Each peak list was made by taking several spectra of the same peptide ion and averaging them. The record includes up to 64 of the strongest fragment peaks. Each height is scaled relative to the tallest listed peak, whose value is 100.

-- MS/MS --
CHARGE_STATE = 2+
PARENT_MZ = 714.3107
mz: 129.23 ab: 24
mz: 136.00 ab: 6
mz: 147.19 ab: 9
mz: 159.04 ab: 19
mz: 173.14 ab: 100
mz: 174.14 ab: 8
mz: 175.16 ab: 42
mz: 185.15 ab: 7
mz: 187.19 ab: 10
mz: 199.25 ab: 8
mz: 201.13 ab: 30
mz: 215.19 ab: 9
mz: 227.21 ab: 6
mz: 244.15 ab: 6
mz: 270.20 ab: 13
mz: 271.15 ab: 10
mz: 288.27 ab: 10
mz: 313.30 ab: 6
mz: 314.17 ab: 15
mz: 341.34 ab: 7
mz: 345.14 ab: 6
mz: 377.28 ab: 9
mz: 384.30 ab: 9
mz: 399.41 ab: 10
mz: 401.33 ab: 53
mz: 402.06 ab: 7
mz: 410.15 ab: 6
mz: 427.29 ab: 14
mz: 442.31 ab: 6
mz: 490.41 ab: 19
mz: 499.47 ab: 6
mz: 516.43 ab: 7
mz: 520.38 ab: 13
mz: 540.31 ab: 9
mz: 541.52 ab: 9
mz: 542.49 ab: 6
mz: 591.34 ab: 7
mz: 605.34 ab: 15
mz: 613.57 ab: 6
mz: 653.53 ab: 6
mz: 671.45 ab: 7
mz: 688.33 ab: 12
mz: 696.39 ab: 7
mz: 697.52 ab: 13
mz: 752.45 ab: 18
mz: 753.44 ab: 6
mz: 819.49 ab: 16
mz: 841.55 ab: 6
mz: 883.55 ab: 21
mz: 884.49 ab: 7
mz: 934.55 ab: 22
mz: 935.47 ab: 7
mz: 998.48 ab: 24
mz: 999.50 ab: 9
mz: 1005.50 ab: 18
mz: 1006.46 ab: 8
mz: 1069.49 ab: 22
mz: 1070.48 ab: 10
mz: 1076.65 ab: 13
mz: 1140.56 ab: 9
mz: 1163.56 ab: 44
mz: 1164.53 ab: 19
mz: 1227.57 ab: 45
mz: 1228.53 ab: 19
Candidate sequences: {"TVSAADMM(+15.99)DLSDR": "85%", "TVSAADM(+15.99)MDLSDR": "10%"}
Bonds covered: 10 of 12
Residues whose order the peaks leave open: T1-V2, S11-D12
Interpreted peaks for the leading candidate:
173.14	a2
175.16	y1
201.13	b2
270.20	b3-H2O
288.27	b3
341.34	b4-H2O
377.28	y3
442.31	y7²⁺
490.41	y4
605.34	y5
752.45	y6
753.44	y6 isotope
883.55	y7
884.49	y7 isotope
998.48	y8
999.50	y8 isotope
1069.49	y9
1070.48	y9 isotope
1140.56	y10
1227.57	y11
1228.53	y11 isotope

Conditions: The sample under study is from Zea mays. Method used for fragmentation: HCD. Fragments were measured at unit resolution, so match them within 0.5 m/z.